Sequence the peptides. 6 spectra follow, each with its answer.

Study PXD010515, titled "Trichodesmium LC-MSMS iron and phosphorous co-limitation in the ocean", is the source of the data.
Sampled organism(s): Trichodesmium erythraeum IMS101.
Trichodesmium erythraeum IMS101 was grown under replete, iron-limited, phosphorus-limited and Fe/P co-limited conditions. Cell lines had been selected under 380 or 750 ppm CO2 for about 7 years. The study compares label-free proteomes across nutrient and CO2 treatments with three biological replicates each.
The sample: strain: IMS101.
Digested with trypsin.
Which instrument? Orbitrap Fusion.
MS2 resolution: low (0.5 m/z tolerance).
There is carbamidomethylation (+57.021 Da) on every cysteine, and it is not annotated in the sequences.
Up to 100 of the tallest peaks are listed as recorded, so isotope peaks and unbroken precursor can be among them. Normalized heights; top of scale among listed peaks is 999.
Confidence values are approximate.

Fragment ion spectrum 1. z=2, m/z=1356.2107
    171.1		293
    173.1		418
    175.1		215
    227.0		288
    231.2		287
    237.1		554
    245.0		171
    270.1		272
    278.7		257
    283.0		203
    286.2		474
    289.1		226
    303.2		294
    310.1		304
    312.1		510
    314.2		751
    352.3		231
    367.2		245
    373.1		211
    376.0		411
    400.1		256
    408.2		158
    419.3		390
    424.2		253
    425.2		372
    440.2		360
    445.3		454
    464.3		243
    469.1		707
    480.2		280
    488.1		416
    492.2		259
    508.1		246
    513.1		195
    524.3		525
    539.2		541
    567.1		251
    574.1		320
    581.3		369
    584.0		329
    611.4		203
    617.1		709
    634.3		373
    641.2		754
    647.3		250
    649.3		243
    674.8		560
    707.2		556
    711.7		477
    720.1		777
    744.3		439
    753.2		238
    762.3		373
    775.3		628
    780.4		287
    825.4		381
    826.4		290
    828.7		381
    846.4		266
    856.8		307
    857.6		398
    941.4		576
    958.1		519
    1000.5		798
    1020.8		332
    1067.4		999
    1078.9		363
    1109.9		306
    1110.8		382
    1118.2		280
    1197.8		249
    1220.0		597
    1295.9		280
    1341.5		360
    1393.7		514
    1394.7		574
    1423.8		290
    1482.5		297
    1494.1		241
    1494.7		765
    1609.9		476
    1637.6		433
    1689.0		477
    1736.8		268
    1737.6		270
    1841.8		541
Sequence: SLIWTLNM(ox)ELTPIYAIEAVGSFAR, probability 90%
Annotated peaks: 175.1: y1, 480.2: y4, 707.2: y7, 649.3: y12^2, 1393.7: y13, 1494.7: y14, 1736.8: y16, 314.2: b3, 173.1: a2, 286.2: a3

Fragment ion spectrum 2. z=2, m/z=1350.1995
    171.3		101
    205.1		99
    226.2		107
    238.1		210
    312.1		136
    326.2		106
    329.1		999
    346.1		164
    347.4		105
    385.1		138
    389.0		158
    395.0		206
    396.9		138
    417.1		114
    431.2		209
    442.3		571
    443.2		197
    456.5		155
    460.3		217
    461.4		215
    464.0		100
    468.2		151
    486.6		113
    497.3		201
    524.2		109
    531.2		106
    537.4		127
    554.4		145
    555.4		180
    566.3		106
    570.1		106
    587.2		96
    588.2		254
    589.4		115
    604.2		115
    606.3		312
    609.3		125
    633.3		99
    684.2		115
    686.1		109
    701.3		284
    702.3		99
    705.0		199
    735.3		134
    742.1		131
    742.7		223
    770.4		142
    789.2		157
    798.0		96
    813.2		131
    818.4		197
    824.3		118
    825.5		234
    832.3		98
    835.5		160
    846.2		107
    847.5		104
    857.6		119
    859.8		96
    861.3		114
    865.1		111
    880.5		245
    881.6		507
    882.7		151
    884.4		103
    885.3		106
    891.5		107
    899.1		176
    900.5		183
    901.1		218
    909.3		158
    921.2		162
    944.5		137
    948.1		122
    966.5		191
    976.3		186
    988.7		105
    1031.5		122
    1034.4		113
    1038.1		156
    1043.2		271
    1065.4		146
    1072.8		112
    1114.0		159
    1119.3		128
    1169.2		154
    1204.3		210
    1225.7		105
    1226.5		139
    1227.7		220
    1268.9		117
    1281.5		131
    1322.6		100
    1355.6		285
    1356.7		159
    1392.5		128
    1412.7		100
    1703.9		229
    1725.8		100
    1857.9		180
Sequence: (ac)-VFGPASQLGVSLFEDTEPVELLPGR, probability 90%
Annotated peaks: 329.1: y3, 442.3: y4, 555.4: y5, 684.2: y6, 880.5: y8, 1225.7: y11, 901.1: y16^2, 1857.9: y17, 346.1: b3, 312.1: y3-17, 537.4: y5-18, 824.3: b8-18, 825.5: b8-17, 881.6: b9-18, 701.3: a7, 882.7: b9-18 M+1

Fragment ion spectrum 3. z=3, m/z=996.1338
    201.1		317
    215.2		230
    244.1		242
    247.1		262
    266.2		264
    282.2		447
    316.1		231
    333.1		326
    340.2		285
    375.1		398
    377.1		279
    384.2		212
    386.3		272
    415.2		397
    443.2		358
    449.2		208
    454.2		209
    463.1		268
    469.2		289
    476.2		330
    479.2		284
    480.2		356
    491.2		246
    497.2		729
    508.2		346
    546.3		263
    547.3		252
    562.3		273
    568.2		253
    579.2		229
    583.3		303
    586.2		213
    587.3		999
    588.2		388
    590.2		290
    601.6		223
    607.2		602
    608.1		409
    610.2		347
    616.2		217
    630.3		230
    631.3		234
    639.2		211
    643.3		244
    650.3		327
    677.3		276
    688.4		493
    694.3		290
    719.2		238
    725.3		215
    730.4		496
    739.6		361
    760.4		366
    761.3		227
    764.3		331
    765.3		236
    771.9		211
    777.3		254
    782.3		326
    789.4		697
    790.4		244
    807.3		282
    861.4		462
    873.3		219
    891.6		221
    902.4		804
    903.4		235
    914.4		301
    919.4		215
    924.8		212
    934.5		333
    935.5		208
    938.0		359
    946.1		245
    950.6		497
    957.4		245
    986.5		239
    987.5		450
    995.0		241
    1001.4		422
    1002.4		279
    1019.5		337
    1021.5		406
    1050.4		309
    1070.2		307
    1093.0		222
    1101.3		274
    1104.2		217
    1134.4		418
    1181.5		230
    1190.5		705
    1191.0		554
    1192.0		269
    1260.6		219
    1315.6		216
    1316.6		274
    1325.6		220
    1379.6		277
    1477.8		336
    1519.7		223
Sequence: MDFNVPPAPTADNPTGTCVVLTTPDAER, probability 90%
Annotated peaks: 375.1: y3, 587.3: y5, 688.4: y6, 789.4: y7, 902.4: y8, 1001.4: y9, 1260.6: y11, 1519.7: y14, 760.4: y14^2, 1190.5: y23^2, 247.1: b2, 508.2: b4, 607.2: b5, 590.2: b5-17, 725.3: b14-18^2, 588.2: y5 M+1, 790.4: y7 M+1, 903.4: y8 M+1, 1002.4: y9 M+1

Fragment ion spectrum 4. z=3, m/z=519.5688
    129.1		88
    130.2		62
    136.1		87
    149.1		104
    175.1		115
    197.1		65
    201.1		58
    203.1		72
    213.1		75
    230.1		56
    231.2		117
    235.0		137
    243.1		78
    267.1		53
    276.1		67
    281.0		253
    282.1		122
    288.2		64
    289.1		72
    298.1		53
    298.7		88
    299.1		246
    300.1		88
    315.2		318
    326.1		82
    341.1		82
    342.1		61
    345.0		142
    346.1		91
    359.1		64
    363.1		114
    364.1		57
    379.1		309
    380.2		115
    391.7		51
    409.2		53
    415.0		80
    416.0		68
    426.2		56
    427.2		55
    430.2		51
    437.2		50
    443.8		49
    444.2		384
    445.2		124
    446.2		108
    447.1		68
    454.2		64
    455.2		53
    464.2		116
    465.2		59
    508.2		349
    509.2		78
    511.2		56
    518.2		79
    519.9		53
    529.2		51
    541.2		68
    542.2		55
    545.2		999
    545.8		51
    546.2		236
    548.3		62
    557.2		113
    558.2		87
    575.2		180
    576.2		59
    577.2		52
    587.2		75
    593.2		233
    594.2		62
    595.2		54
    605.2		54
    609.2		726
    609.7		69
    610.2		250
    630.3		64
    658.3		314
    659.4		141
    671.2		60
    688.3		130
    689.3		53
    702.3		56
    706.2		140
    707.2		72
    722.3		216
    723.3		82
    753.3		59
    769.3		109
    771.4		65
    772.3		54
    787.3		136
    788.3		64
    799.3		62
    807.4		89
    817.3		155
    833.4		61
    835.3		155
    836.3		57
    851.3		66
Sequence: SM(ox)QTELEITEGM(ox)R, probability 99%
Annotated peaks: 175.1: y1, 379.1: y3, 508.2: y4, 609.2: y5, 722.3: y6, 851.3: y7, 426.2: y7^2, 235.0: b2, 363.1: b3, 464.2: b4, 593.2: b5, 706.2: b6, 835.3: b7, 575.2: b5-18, 688.3: b6-18, 817.3: b7-18, 509.2: y4 M+1, 594.2: b5 M+1, 689.3: b6-18 M+1, 707.2: b6 M+1, 723.3: y6 M+1, 836.3: b7 M+1

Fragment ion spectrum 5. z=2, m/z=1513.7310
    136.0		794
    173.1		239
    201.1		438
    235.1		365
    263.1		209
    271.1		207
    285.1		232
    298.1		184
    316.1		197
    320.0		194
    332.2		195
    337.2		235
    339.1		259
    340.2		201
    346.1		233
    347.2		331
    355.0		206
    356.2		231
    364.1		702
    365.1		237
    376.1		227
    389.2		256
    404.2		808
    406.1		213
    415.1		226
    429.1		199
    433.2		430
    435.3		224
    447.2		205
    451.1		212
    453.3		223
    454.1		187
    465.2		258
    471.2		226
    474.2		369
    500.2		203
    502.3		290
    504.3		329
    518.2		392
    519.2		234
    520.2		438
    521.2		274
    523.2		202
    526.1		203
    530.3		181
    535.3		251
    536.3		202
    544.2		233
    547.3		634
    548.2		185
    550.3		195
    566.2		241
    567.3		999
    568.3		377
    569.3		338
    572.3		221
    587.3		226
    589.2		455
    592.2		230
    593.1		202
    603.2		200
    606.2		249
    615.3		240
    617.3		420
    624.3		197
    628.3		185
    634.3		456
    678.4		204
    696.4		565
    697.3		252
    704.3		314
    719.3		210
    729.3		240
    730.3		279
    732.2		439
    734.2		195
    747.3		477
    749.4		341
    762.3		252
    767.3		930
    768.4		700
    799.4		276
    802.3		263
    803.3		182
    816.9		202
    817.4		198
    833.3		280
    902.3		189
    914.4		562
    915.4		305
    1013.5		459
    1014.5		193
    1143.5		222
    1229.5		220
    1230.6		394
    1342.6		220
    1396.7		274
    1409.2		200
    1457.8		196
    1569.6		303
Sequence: SIYVGNLSYDVTQEDLSEVFAEYGTVK, probability 99%
Annotated peaks: 347.2: y3, 404.2: y4, 567.3: y5, 696.4: y6, 767.3: y7, 914.4: y8, 1013.5: y9, 1229.5: y11, 1342.6: y12, 1457.8: y13, 201.1: b2, 364.1: b3, 520.2: b5, 634.3: b6, 747.3: b7, 749.4: y7-18, 346.1: b3-18, 502.3: b5-18, 617.3: b6-17, 730.3: b7-17, 817.4: b8-17, 173.1: a2, 435.3: a4, 606.2: a6, 719.3: a7, 729.3: b7-18 or y13^2, 136.0: Y immonium, 365.1: b3 M+1, 568.3: y5 M+1, 697.3: y6 M+1, 915.4: y8 M+1, 1014.5: y9 M+1

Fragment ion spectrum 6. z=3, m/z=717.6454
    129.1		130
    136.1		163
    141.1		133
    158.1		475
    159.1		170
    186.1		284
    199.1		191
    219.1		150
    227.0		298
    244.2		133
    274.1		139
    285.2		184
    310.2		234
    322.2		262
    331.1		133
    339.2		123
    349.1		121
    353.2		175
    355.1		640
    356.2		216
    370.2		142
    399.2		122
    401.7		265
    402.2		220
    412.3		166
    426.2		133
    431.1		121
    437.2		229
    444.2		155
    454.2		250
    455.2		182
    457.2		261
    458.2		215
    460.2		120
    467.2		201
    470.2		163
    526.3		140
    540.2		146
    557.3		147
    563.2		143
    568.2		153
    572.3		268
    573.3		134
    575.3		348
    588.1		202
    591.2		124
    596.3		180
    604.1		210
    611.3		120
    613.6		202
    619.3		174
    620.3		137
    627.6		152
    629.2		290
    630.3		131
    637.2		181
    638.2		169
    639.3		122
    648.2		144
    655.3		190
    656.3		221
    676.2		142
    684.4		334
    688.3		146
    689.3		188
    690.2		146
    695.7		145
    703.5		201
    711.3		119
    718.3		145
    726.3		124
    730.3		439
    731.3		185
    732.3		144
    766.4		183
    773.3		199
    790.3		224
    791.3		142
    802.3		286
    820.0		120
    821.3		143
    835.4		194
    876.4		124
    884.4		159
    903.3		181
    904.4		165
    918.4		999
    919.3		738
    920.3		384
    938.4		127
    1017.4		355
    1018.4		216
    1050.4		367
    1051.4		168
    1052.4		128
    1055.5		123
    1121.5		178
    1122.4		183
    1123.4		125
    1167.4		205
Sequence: NAPEQVSNM(ox)M(ox)VGMTGDFYK, probability 99%
Annotated peaks: 310.2: y2, 457.2: y3, 572.3: y4, 629.2: y5, 730.3: y6, 918.4: y8, 1017.4: y9, 656.3: y11^2, 186.1: b2, 412.3: b4, 540.2: b5, 726.3: b7, 711.3: b13^2, 790.3: b15^2, 129.1: y1-18, 158.1: a2, 611.3: y5-18 or a6, 136.1: Y immonium, 573.3: y4 M+1, 630.3: y5 M+1, 731.3: y6 M+1, 919.3: y8 M+1, 1018.4: y9 M+1